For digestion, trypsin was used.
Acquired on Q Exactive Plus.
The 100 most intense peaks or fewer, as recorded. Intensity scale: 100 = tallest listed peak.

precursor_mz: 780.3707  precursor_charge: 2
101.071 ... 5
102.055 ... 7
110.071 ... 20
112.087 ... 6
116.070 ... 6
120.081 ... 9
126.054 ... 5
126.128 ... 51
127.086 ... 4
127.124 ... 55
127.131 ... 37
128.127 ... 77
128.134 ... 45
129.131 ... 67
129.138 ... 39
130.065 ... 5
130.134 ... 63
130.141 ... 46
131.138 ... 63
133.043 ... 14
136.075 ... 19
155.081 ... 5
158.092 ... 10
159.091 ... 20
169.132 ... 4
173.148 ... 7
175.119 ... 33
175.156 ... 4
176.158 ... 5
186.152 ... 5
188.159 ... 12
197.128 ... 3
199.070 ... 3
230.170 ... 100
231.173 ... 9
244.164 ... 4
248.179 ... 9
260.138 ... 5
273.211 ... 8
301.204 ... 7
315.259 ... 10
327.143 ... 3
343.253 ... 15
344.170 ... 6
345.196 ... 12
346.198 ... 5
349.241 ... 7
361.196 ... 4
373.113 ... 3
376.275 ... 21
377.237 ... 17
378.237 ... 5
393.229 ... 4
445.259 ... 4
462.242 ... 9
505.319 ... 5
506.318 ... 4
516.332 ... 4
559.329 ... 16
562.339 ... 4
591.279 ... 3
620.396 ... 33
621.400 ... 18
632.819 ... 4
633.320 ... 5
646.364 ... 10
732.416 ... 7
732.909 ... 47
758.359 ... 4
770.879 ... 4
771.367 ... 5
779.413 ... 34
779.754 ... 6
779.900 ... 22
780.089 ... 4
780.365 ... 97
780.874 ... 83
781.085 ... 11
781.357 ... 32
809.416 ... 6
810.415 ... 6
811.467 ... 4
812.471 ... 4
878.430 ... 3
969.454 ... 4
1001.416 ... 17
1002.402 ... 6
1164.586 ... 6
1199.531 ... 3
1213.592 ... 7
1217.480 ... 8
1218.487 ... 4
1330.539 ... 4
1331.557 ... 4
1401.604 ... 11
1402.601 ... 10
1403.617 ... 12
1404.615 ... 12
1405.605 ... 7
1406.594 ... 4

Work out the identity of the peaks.
102.06 immonium E, 112.09 immonium R-NH3, 126.13 tag reporter, 127.12 tag reporter, 127.13 tag reporter, 128.13 tag reporter, 128.13 tag reporter, 129.13 tag reporter, 129.14 tag reporter, 130.13 tag reporter, 130.14 tag reporter, 131.14 tag reporter, 133.04 immonium C(cam), 136.08 immonium Y, 158.09 y1-NH3, 159.09 immonium W, 175.12 y1, 230.17 intact tag, 231.17 intact tag 13C, 315.26 a1, 343.25 b1, 344.17 y2-NH3, 361.20 y2, 462.24 y3, 559.33 b3, 591.28 y4, 646.36 b4, 771.37 p-H2O(2+), 780.37 p(2+), 809.42 b5, 810.42 b5 13C, 969.45 b6, 1001.42 y7, 1199.53 b8, 1217.48 y9, 1218.49 y9 13C

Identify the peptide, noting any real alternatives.
(tmt)-LTDSYC(cam)ETWR
Probability: 0.99
Other candidates: none

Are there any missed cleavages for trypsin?
There are none.